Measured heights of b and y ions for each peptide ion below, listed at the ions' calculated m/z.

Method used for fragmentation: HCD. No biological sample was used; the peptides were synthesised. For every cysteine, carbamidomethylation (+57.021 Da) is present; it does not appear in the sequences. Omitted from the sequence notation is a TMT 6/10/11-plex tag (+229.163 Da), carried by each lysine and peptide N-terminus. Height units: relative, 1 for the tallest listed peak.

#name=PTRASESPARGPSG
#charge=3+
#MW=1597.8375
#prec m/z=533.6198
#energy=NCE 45
                m/e  relative abundance          Annotation
            163.071               0.100                  y2
            260.124               0.440                  y3
            292.690               0.310                b3++
            317.146               0.240                  y4
            321.172               0.290                y7++
            328.208               0.060                b4++
            371.724               0.090                b5++
            428.271               0.280                  b2
            436.245               0.440                b6++
            473.247               0.180                  y5
            479.761               0.770                b7++
            528.288               0.200                b8++
            544.284               0.310                  y6
            563.806               0.330                b9++
            586.294               0.090               y12++
            641.337               1.000                  y7
            728.369               0.860                  y8
            857.411               0.200                  y9
            944.443               0.310                 y10
           1015.480               0.370                 y11

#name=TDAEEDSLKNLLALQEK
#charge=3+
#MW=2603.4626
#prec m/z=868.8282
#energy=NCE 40
                m/e  relative abundance          Annotation
            331.218               0.190                  b1
            376.276               0.790                  y1
            446.245               1.000                  b2
            505.318               0.450                  y2
            517.282               0.200                  b3
            633.377               0.510                  y3
            646.325               0.340                  b4
            724.388               0.380                b9++
            746.461               0.470                  y4
            757.987               0.050                y9++
            775.367               0.210                  b5
            781.409               0.890               b10++
            814.529               0.040               y10++
            817.498               0.700                  y5
            837.951               0.490               b11++
            858.045               0.220               y11++
            890.394               0.840                  b6
            894.493               0.450               b12++
            915.559               0.060               y12++
            930.012               0.300               b13++
            977.426               0.290                  b7
            986.554               0.080               b14++
           1043.666               0.150                  y7
           1050.583               0.040               b15++
           1080.120               0.130               y15++
           1090.510               0.190                  b8
           1115.104               0.060               b16++
           1157.709               0.230                  y8

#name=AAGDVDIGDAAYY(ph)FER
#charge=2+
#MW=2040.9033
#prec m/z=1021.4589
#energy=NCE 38
                m/e  relative abundance          Annotation
            175.119               0.760                  y1
            301.207               0.550                  b1
            304.162               0.080                  y2
            372.244               0.260                  b2
            429.266               0.130                  b3
            451.230               0.090                  y3
            544.293               1.000                  b4
            643.361               0.140                  b5
            694.260               0.070                  y4
            758.388               0.860                  b6
            857.323               0.060                  y5
            871.472               0.160                  b7
            928.360               0.090                  y6
            999.397               0.670                  y7
           1043.521               0.340                  b9
           1114.558               0.090                 b10
           1171.446               0.140                  y9
           1185.595               0.140                 b11
           1284.530               0.290                 y10
           1348.658               0.040                 b12
           1399.557               0.070                 y11
           1498.625               0.130                 y12

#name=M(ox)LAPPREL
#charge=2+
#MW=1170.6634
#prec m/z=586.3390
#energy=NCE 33
                m/e  relative abundance          Annotation
            132.102               0.060                  y1
            261.145               0.040                  y2
            377.206               0.390                  b1
            417.246               0.020                  y3
            456.270               0.450                b6++
            490.290               0.280                  b2
            514.298               0.050                  y4
            520.792               0.290                b7++
            561.327               1.000                  b3
            611.351               0.680                  y5
            658.380               0.050                  b4
            682.388               0.350                  y6
            795.472               0.350                  y7

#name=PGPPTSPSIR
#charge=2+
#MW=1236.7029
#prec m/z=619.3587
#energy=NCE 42
                m/e  relative abundance          Annotation
            175.119               1.000                  y1
            280.164               0.070                y5++
            288.203               0.130                  y2
            327.223               0.050                  b1
            379.214               0.030                y7++
            384.244               1.000                  b2
            427.740               0.060                y8++
            472.288               0.380                  y4
            481.297               0.110                  b3
            559.320               0.180                  y5
            660.367               0.060                  y6
            679.398               0.280                  b5
            757.420               0.200                  y7
            766.430               0.470                  b6
            854.473               0.410                  y8
            863.482               0.030                  b7
            911.495               0.330                  y9
            950.514               0.270                  b8

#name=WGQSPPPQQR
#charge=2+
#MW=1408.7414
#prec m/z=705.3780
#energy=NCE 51
                m/e  relative abundance          Annotation
            175.119               0.650                  y1
            303.178               0.140                  y2
            313.174               0.060                y5++
            361.701               0.020                y6++
            416.250               0.450                  b1
            431.236               0.040                  y3
            469.246               0.290                y8++
            473.271               0.630                  b2
            528.289               0.230                  y4
            601.330               1.000                  b3
            625.342               0.270                  y5
            688.362               0.720                  b4
            722.394               0.310                  y6
            785.414               0.020                  b5
            809.426               0.060                  y7
            937.485               0.010                  y8
            994.506               0.040                  y9

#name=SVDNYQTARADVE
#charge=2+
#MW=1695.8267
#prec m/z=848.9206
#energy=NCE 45
                m/e  relative abundance          Annotation
            148.060               0.050                  y1
            247.129               0.050                  y2
            317.202               1.000                  b1
            416.271               0.430                  b2
            531.298               0.970                  b3
            589.294               0.060                  y5
            645.341               0.580                  b4
            660.331               0.080                  y6
            725.860               0.070               b11++
            761.379               0.070                  y7
            808.404               0.200                  b5
            936.462               0.090                  b6
           1037.510               0.090                  b7
           1052.501               0.050                  y9
           1166.544               0.300                 y10
           1281.571               0.070                 y11

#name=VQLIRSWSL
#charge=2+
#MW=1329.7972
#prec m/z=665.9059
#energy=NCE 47
                m/e  relative abundance          Annotation
            132.102               0.120                  y1
            219.134               0.150                  y2
            329.239               0.550                  b1
            405.213               0.020                  y3
            420.287               0.150                b5++
            457.297               1.000                  b2
            463.803               0.030                b6++
            556.843               0.010                b7++
            570.381               0.770                  b3
            600.359               0.030                b8++
            648.346               0.080                  y5
            683.465               0.210                  b4
            761.430               0.060                  y6
            874.515               0.040                  y7
           1002.573               0.060                  y8

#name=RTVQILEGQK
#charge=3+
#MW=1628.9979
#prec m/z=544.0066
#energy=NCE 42
                m/e  relative abundance          Annotation
            193.639               0.050                b1++
            244.163               0.120                b2++
            252.671               0.010                y2++
            293.697               0.080                b3++
            357.727               1.000                b4++
            376.276               0.610                  y1
            386.271               0.060                  b1
            414.269               0.380                b5++
            470.811               0.210                b6++
            487.319               0.110                  b2
            504.334               0.120                  y2
            535.332               0.140                b7++
            561.356               0.590                  y3
            563.843               0.050                b8++
            572.350               0.050                y8++
            586.387               0.110                  b3
            627.872               0.030                b9++
            690.398               0.370                  y4
            714.446               0.260                  b4
            803.482               0.150                  y5
            827.530               0.090                  b5
            916.567               0.030                  y6
            940.614               0.030                  b6
           1069.657               0.040                  b7
           1126.678               0.020                  b8
           1143.693               0.010                  y8

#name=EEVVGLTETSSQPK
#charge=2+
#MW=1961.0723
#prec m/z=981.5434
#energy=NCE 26
                m/e  relative abundance          Annotation
            359.213               0.130                  b1
            376.276               0.040                  y1
            473.328               1.000                  y2
            488.255               0.240                  b2
            587.324               0.390                  b3
            601.387               0.070                  y3
            686.392               0.480                  b4
            688.419               0.100                  y4
            743.414               0.170                  b5
            775.451               0.120                  y5
            856.498               0.280                  b6
            876.499               0.170                  y6
            957.545               0.120                  b7
           1005.541               0.120                  y7
           1086.588               0.130                  b8
           1106.589               0.280                  y8
           1187.636               0.080                  b9
           1219.673               0.080                  y9
           1274.668               0.050                 b10
           1276.695               0.410                 y10
           1361.700               0.070                 b11
           1375.763               0.210                 y11
           1474.831               0.080                 y12
           1489.758               0.290                 b12
           1603.874               0.060                 y13